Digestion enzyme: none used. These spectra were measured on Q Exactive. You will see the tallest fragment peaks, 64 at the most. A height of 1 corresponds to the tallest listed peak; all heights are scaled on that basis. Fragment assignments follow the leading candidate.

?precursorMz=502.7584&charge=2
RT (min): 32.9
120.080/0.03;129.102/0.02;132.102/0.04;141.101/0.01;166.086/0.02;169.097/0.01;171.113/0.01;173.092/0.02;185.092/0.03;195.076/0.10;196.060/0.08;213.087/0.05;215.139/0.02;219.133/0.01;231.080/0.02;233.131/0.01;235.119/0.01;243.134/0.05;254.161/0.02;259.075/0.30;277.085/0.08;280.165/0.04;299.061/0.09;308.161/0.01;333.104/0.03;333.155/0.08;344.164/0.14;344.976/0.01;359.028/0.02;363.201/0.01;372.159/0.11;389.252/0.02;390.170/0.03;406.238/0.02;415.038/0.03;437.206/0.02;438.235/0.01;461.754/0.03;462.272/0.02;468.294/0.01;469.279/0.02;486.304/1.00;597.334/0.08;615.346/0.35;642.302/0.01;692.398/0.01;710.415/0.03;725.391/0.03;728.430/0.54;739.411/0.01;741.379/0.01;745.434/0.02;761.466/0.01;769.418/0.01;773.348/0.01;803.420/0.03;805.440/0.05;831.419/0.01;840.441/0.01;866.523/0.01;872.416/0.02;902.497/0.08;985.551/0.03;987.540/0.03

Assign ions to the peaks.
132.10 [y1]; 389.25 [y3]; 486.30 [y4]; 615.35 [y5]; 728.43 [y6]; 438.24 [y7^2+]; 277.09 [b2]; 390.17 [b3]; 437.21 [b7^2+]; 215.14 [y2-18]; 468.29 [y4-18]; 469.28 [y4-17]; 597.33 [y5-18]; 710.42 [y6-18]; 406.24 [y7-64^2+]; 213.09 [b2-64]; 259.08 [b2-18]; 372.16 [b3-18]; 243.13 [IE internal]; 254.16 [PR internal]

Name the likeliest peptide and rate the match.
EM[+15.9949]IEPRTL
Confidence: 99%
Alternatives: none found